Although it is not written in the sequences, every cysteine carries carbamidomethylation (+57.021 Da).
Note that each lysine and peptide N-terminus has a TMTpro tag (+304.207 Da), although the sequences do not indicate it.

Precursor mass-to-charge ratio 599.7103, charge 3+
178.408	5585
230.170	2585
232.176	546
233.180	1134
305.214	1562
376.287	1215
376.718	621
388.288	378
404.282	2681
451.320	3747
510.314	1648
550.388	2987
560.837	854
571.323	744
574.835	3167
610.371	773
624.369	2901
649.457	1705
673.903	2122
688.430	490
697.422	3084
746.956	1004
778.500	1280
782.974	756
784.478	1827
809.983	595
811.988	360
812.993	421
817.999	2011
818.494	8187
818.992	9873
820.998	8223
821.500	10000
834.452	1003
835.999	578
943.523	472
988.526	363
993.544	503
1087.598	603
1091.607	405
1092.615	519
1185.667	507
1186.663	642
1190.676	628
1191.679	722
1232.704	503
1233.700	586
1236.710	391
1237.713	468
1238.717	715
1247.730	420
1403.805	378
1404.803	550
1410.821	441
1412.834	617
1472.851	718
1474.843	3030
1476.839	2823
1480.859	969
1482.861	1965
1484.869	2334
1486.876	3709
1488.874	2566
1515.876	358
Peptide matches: unassigned
Precursor neutral mass: 1796.109 Da

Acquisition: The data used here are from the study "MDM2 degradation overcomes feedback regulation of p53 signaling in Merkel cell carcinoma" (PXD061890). This sample is of Homo sapiens origin. Peptides were generated by digestion with trypsin. MS instrument: Orbitrap Fusion Lumos | fragmentation: HCD.